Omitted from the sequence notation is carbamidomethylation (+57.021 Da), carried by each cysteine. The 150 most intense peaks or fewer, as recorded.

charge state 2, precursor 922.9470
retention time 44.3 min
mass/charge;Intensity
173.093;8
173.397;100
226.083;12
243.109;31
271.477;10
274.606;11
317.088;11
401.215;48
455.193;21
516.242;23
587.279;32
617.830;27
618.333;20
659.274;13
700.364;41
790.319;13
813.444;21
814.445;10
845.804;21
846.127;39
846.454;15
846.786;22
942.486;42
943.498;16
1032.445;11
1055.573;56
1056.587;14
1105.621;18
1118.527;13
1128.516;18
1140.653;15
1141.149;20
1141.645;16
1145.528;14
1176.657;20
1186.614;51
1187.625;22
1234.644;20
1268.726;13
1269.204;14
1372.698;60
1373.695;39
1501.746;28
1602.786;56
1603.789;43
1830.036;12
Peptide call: NQTEWMLEILADPER, probability 99%
Molecular formula: C80H125N21O27S; Monoisotopic mass: 1843.8774 Da; Precursor mass error: +1.1 ppm; Explained intensity: 60%; Backbone bonds with an ion: 11 of 14; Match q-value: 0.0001; Source protein: Arsenical pump-driving ATPase (arsA3, A0A0D8FSW4); Species: Ferrimicrobium acidiphilum; Order not fixed by the main ion series: N1-Q2, P13-R15
Peaks accounted for: 226.08 (b2-NH3) | 243.11 (b2) | 401.22 (y3) | 455.19 (b4-H2O) | 516.24 (y4) | 587.28 (y5) | 659.27 (b5) | 700.36 (y6) | 790.32 (b6) | 813.44 (y7) | 814.45 (y7 isotope) | 942.49 (y8) | 943.50 (y8 isotope) | 1032.45 (b8) | 1055.57 (y9) | 1145.53 (b9) | 1186.61 (y10) | 1187.63 (y10 isotope) | 1372.70 (y11) | 1373.70 (y11 isotope) | 1501.75 (y12) | 1602.79 (y13) | 1603.79 (y13 isotope)

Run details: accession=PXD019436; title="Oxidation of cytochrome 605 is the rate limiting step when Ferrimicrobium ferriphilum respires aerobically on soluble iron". Taxon: Ferrimicrobium acidiphilum DSM 19497. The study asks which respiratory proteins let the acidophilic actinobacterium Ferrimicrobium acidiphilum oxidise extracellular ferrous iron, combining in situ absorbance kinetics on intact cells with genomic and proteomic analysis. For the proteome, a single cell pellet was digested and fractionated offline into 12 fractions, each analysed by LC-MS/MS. Conditions of this sample: run type: fraction series; strain: DSM 19497; material: cells; fraction: basic reverse phase fraction 10. Proteolytic enzyme: trypsin. Recorded with HCD fragmentation (instrument: Orbitrap Fusion).